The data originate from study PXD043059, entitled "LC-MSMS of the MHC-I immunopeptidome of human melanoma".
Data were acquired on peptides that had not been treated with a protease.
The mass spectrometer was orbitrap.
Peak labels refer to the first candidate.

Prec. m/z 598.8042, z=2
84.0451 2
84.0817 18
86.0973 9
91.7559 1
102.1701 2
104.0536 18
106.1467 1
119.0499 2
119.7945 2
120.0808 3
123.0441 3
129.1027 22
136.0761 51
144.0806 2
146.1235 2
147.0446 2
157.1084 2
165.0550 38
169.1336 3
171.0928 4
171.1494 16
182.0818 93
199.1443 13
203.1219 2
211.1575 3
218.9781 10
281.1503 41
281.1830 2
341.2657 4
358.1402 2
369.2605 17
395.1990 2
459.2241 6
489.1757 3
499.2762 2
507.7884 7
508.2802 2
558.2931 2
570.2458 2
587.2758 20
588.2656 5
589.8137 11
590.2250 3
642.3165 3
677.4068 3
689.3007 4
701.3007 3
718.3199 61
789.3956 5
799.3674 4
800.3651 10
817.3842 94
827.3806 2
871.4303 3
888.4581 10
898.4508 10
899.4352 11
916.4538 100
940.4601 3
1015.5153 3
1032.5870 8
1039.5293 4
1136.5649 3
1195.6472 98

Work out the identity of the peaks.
{"916.4538": "b(8)", "817.3842": "b(7)", "182.0818": "y(1)", "718.3199": "b(6)", "136.0761": "imm Y", "281.1503": "y(2)", "587.2758": "b(5)", "84.0817": "imm K-17", "104.0536": "imm M", "171.1494": "internal VV-28", "199.1443": "internal VV", "899.4352": "b(8)-17", "888.4581": "a(8)", "898.4508": "b(8)-18", "800.3651": "b(7)-17", "459.2241": "b(4)", "789.3956": "a(7)", "799.3674": "b(7)-18", "489.1757": "internal NDQM", "1015.5153": "b(9)", "701.3007": "b(6)-17", "570.2458": "b(5)-17", "84.0451": "imm Q-17"}

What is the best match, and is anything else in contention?
  KTNDQMVVVY, confident